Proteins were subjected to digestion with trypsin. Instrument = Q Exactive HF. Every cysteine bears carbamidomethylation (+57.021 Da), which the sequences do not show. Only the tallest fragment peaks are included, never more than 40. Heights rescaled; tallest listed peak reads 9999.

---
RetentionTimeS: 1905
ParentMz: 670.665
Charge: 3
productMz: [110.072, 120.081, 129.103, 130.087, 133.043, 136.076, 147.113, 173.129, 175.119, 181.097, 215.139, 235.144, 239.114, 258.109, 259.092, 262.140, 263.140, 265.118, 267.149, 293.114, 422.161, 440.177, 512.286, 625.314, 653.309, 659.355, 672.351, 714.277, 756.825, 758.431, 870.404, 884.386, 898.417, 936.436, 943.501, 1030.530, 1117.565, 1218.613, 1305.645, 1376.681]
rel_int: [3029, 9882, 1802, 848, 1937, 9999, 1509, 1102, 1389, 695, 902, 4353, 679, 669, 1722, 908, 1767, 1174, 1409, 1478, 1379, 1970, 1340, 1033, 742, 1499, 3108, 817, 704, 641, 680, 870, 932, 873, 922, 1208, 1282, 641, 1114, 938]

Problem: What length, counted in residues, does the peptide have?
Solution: Length: 18 residues.

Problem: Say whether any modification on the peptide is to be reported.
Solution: No, none to report.

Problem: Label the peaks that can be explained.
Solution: 147.113 -> y1+ +K, 262.140 -> y2+ +D, 512.286 -> y4+ +HL, 659.355 -> y5+ +F, 943.501 -> y8+ +GQV, 1030.530 -> y9+ +S, 1117.565 -> y10+ +S, 1218.613 -> y11+ +T, 1305.645 -> y12+ +S, 1376.681 -> y13+ +A, 263.140 -> b2+ +VY, 129.103 -> y1-H2O+, 130.087 -> y1-NH3+, 235.144 -> a2+, 259.092 -> internal EE, 265.118 -> internal YE-CO, 293.114 -> internal YE, 110.072 -> immonium H, 120.081 -> immonium F, 136.076 -> immonium Y

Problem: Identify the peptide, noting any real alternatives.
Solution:
#1 VYEEIASTSSGQVFHLDK (firm, 99%)

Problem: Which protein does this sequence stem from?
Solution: Hemicentin-1 (HMCN1, Q96RW7), residues 185 to 202.

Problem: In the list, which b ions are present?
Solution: b2.